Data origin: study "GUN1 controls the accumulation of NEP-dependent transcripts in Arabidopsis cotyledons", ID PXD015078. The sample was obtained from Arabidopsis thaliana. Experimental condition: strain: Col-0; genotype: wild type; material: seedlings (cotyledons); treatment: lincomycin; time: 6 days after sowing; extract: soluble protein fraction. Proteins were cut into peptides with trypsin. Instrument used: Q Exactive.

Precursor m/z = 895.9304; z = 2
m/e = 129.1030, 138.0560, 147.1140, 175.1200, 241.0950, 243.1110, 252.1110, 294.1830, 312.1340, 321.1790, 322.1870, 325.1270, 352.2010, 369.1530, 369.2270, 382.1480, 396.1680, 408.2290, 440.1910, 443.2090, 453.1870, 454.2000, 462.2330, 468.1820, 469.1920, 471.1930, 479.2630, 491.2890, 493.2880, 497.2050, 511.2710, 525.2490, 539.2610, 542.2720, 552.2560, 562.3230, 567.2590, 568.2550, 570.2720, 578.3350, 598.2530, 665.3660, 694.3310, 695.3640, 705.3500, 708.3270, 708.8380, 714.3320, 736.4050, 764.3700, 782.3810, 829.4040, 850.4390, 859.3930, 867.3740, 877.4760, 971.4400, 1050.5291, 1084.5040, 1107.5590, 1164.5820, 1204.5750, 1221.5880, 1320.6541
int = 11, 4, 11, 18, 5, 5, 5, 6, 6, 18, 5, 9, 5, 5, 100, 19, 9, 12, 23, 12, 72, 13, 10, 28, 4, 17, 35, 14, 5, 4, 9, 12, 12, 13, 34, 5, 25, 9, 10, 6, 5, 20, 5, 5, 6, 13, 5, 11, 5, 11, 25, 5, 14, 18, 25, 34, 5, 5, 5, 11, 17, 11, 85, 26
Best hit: GGGGGGGAVGGGAENASVANFK - 0.99
Modified residues: none; Molecular formula: C73H115N25O28; Error: +6.6 ppm; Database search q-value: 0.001; Measured neutral mass: 1789.846 Da; Residues whose order the peaks leave open: G1-A8, A13-E14
Marked peaks: 147.11 y1+, 294.18 y2+, 408.23 y3+, 479.26 y4+, 578.34 y5+, 665.37 y6+, 736.41 y7+, 850.44 y8+, 1050.53 y10+, 1107.56 y11+, 1164.58 y12+, 1221.59 y13+, 1320.65 y14+, 471.19 b8+, 570.27 b9+, 129.10 y1-H2O+, 462.23 y4-NH3+, 1204.58 y13-NH3+, 325.13 b6-H2O+, 382.15 b7-H2O+, 453.19 b8-H2O+, 552.26 b9-H2O+, 542.27 a9+, 243.11 internal-GGGA